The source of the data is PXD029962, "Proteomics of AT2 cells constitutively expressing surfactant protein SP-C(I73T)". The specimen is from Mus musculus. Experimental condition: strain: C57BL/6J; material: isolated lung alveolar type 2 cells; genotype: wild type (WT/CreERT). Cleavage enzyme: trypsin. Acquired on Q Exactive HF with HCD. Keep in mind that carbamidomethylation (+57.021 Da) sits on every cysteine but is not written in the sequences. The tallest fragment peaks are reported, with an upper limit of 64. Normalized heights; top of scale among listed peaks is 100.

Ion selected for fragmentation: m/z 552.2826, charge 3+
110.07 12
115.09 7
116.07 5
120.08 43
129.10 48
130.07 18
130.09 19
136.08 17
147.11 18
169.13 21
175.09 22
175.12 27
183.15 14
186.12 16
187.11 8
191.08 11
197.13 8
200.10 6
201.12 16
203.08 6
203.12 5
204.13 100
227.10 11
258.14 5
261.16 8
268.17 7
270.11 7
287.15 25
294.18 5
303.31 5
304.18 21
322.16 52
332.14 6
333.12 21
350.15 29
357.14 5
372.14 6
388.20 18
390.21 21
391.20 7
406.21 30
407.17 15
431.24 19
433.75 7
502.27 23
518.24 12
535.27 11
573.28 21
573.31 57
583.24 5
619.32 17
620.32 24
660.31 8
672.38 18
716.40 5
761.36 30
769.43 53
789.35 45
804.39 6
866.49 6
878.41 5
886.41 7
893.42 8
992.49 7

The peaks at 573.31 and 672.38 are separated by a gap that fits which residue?
Observed difference: 99.07. Matching residue: valine (V). Residue mass: 99.07.

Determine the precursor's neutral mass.
By the relation M = (m/z − 1.00728) × 3, M is 1653.826 Da.

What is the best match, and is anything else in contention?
{"FRPGDSEPPVAAGAQR": "confident"}

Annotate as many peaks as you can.
120.08 F immonium, 175.12 y(1), 200.10 internal-AAG, 268.17 internal-PVA, 270.11 internal-PGD, 287.15 b(2)-NH3, 294.18 internal-PPV, 304.18 b(2), 357.14 internal-PGDS, 431.24 y(4), 433.75 y(9)++, 502.27 y(5), 573.28 b(5), 573.31 y(6), 583.24 internal-PGDSEP, 660.31 b(6), 672.38 y(7), 761.36 a(7), 769.43 y(8), 789.35 b(7), 866.49 y(9), 886.41 b(8)

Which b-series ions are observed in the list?
b2, b5, b6, b7 and b8.

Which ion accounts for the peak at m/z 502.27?
Ion y(5) is the peak at m/z 502.27: the last 5 residues (AGAQR), charge 1+.